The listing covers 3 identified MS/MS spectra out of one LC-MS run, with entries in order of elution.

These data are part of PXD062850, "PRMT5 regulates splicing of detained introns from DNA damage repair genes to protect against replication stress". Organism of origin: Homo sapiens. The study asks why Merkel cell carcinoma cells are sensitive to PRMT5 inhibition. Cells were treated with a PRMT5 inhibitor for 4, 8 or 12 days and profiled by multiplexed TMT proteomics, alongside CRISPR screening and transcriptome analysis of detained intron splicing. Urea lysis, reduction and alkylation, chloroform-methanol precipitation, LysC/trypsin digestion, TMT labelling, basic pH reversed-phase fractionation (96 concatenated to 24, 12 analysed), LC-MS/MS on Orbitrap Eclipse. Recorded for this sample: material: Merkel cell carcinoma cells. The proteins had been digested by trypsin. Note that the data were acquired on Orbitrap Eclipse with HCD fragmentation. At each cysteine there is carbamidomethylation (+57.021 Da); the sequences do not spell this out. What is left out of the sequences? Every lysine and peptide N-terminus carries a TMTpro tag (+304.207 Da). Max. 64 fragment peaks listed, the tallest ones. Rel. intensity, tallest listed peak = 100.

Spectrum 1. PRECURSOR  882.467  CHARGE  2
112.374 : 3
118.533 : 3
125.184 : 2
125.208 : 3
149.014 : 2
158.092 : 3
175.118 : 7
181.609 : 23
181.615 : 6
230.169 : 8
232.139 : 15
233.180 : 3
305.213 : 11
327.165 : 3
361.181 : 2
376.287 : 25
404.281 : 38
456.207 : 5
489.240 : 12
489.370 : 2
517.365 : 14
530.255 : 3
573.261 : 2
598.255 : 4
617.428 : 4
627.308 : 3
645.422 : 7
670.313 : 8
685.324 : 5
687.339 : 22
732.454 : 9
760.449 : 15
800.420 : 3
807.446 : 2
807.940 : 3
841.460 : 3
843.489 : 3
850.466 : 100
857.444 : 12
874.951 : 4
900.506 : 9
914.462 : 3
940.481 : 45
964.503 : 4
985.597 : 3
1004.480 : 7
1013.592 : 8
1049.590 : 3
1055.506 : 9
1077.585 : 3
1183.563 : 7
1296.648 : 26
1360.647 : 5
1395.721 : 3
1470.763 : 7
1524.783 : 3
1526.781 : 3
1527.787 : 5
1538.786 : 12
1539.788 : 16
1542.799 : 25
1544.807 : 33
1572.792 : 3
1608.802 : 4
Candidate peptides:
1. VLQDM[Oxidation]GLPTGAEGR: 99%
Modified residues: oxidation on M5; Chemical formula: C68[13C]7H127N19[15N]2O25S; Theoretical neutral mass: 1762.9208 Da; Cleavages seen: 11 of 13; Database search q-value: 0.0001; Organism: Homo sapiens; Neutral mass: 1762.919 Da
What each peak is: 850.466: precursor-CH4SO²⁺ | 940.481: y10-CH4SO | 404.281: b1 | 1296.648: y13-CH4SO | 376.287: a1 | 687.339: y7 | 760.449: b4 | 232.139: y2 | 517.365: b2 | 857.444: y9 | 489.240: y5 | 305.213: intact tag | 900.506: b6-CH4SO | 1055.506: y11-CH4SO | 732.454: a4 | 1013.592: b7-CH4SO | 670.313: y7-NH3 | 1183.563: y12-CH4SO | 645.422: b3 | 175.118: y1 | 1004.480: y10 | 456.207: internal PTGAE | 1360.647: y13 | 964.503: b6 | 617.428: a3 | 843.489: b5-CH4SO | 327.165: internal PTGA | 1077.585: b7 | 158.092: y1-NH3 | 1049.590: a7 | 1572.792: b13-NH3 | 800.420: y8 | 489.370: a2 | 361.181: y3 | 573.261: y6-NH3

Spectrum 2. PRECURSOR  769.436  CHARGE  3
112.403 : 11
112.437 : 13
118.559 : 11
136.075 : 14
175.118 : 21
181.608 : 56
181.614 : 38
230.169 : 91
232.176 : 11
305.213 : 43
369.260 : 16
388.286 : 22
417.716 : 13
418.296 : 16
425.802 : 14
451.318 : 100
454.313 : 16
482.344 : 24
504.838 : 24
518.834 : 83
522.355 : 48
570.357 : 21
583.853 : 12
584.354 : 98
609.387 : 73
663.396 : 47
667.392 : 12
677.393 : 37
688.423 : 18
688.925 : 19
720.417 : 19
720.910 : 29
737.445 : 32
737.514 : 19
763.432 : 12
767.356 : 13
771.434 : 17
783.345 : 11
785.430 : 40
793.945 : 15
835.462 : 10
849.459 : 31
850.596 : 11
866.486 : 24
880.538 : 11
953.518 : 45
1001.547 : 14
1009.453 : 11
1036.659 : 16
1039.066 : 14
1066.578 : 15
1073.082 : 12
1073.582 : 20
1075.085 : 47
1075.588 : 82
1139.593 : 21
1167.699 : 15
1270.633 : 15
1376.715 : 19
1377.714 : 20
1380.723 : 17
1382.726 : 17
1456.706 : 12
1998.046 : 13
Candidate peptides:
1. KLGEMWSEQSAK: 99%
Modified residues: only the fixed ones; Chemical formula: C84[13C]21H171N19[15N]6O29S; Theoretical neutral mass: 2305.2922 Da; Cleavages seen: 11 of 11; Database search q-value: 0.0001; Organism: Homo sapiens; Neutral mass: 2305.286 Da
What each peak is: 451.318: y1 | 584.354: b5²⁺ | 518.834: b4²⁺ | 609.387: y3 | 522.355: y2 | 953.518: y6 | 305.213: intact tag | 785.430: b8²⁺ | 677.393: b6²⁺ | 737.445: y4 | 849.459: b9²⁺ | 720.910: b7²⁺ | 866.486: y5 | 1139.593: y7 | 720.417: y4-NH3 | 737.514: b1 | 1036.659: b4 | 454.313: b3²⁺ | 369.260: b1²⁺ | 1167.699: b5 | 1270.633: y8 | 425.802: b2²⁺ | 763.432: precursor-H2O³⁺ | 1456.706: y10 | 850.596: b2

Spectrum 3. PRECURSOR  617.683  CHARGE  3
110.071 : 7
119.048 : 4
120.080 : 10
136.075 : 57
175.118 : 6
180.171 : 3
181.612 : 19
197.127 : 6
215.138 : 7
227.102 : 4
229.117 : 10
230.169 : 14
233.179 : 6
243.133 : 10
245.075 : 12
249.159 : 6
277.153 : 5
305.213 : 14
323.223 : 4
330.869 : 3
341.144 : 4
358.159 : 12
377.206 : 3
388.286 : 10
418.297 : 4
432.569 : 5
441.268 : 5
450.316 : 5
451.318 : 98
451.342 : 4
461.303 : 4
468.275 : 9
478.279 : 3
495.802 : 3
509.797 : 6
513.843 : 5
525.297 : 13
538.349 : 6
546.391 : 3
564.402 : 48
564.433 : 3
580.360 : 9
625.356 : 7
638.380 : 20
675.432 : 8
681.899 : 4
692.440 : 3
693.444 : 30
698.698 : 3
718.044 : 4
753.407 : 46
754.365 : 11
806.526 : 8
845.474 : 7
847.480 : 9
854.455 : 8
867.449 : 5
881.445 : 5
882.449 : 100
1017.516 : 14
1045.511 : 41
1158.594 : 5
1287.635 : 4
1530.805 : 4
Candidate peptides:
1. YGIDEYLELK: 99%
Modified residues: only the fixed ones; Chemical formula: C74[13C]14H137N13[15N]4O25; Theoretical neutral mass: 1850.0323 Da; Cleavages seen: 9 of 9; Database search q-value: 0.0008; Organism: Homo sapiens; Neutral mass: 1850.027 Da
What each peak is: 882.449: b5 | 451.318: y1 | 136.075: Imm-Y | 564.402: y2 | 753.407: b4 | 1045.511: b6 | 693.444: y3 | 638.380: b3 | 305.213: intact tag | 1017.516: a6 | 525.297: b2 | 245.075: internal DE | 358.159: internal IDE | 229.117: internal ID | 243.133: internal LE | 468.275: b1 | 854.455: a5 | 675.432: y3-H2O | 806.526: y4 | 215.138: internal LE-CO | 249.159: internal YL-CO | 277.153: internal YL | 1158.594: b7 | 1287.635: b8 | 546.391: y2-H2O